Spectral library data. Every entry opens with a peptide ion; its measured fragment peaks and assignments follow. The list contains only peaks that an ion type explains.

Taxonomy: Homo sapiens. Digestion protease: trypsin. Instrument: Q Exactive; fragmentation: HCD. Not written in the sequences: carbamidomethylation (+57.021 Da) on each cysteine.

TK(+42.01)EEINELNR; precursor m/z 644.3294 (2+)
102.055 <10%> = E immonium
126.091 <100%> = K(ac)-NH3 immonium
143.118 <3%> = K(ac) immonium
175.119 <22%> = y1
254.150 <4%> = b2-H2O
272.160 <54%> = b2
289.161 <10%> = y2
383.193 <6%> = b3-H2O
401.203 <19%> = b3
402.248 <9%> = y3
429.198 <3%> = int(K(+42.01)EE)
530.245 <9%> = b4
593.806 <4%> = y9²⁺
628.301 <3%> = y5-NH3
635.321 <3%> = parent-H2O²⁺
758.416 <23%> = y6
887.457 <38%> = y7
998.486 <10%> = y8-H2O
999.476 <9%> = y8-NH3
1016.499 <85%> = y8
How sure: good

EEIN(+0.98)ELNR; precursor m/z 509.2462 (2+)
84.045 <11%> = E-H2O immonium
86.097 <100%> = L/I immonium
102.055 <10%> = a1
175.119 <11%> = y1
217.081 <4%> = int(N(+0.98)E-CO)
229.118 <1%> = int(IN(+0.98))
231.097 <23%> = a2
241.082 <17%> = b2-H2O
245.076 <5%> = int(N(+0.98)E)
259.092 <26%> = b2
272.135 <1%> = y2-NH3
289.162 <8%> = y2
323.660 <1%> = y5²⁺
354.167 <1%> = b3-H2O
358.161 <3%> = int(EIN(+0.98))
380.202 <3%> = y6²⁺
385.219 <1%> = y3-NH3
402.246 <24%> = y3
513.273 <2%> = y4-H2O
531.288 <19%> = y4
628.300 <3%> = y5-H2O
629.288 <6%> = y5-NH3
646.315 <80%> = y5
759.398 <19%> = y6
How sure: firm

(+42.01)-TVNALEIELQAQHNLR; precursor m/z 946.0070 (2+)
158.091 <3%> = y1-NH3
175.119 <11%> = y1
186.087 <5%> = int(NA)
214.118 <19%> = int(VN)
225.123 <19%> = b2-H2O
243.133 <10%> = b2
285.155 <6%> = int(VNA)
288.202 <6%> = y2
299.171 <4%> = int(NAL)
329.180 <2%> = a3
339.164 <2%> = b3-H2O
357.176 <52%> = b3
400.219 <3%> = a4
402.245 <9%> = y3
410.203 <3%> = b4-H2O
411.187 <4%> = b4-NH3
428.213 <100%> = b4
524.273 <5%> = b5-NH3
539.304 <15%> = y4
541.298 <34%> = b5
611.338 <5%> = y10²⁺
653.313 <5%> = b6-NH3
667.363 <14%> = y5
670.340 <23%> = b6
675.862 <3%> = y11²⁺
732.403 <6%> = y12²⁺
738.399 <24%> = y6
767.922 <4%> = y13²⁺
783.425 <8%> = b7
824.939 <5%> = y14²⁺
849.437 <3%> = y7-NH3
866.457 <28%> = y7
874.479 <3%> = y15²⁺
912.473 <4%> = b8
936.998 <3%> = parent-H2O²⁺
979.543 <29%> = y8
1090.579 <3%> = y9-H2O
1091.557 <5%> = y9-NH3
1108.584 <45%> = y9
1204.638 <3%> = y10-NH3
1221.669 <40%> = y10
1332.704 <5%> = y11-H2O
1333.691 <6%> = y11-NH3
1350.712 <46%> = y11
1446.763 <3%> = y12-NH3
1463.795 <26%> = y12
1534.828 <7%> = y13
1648.866 <5%> = y14
How sure: good

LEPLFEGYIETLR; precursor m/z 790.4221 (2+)
120.081 <9%> = F immonium
136.075 <2%> = Y immonium
175.119 <9%> = y1
183.149 <76%> = int(PL-CO)
211.144 <61%> = int(PL)
215.139 <26%> = a2
233.164 <4%> = int(LF-CO)
243.133 <23%> = b2
249.123 <3%> = int(FE-CO)
261.160 <3%> = int(LF)
277.118 <7%> = int(FE)
288.203 <4%> = y2
334.139 <2%> = int(FEG)
340.186 <7%> = b3
358.212 <18%> = int(PLF)
389.250 <10%> = y3
390.202 <2%> = int(LFE)
453.270 <2%> = b4
487.254 <16%> = int(EPLF)
518.292 <13%> = y4
544.275 <2%> = int(PLFEG)
564.290 <2%> = y9²⁺
600.339 <3%> = b5
631.378 <17%> = y5
660.354 <2%> = y11-H2O²⁺
669.358 <51%> = y11²⁺
707.338 <4%> = int(PLFEGY)
794.438 <12%> = y6
851.460 <62%> = y7
962.497 <4%> = y8-H2O
980.504 <53%> = y8
1127.572 <100%> = y9
1240.653 <20%> = y10
1337.708 <37%> = y11
How sure: firm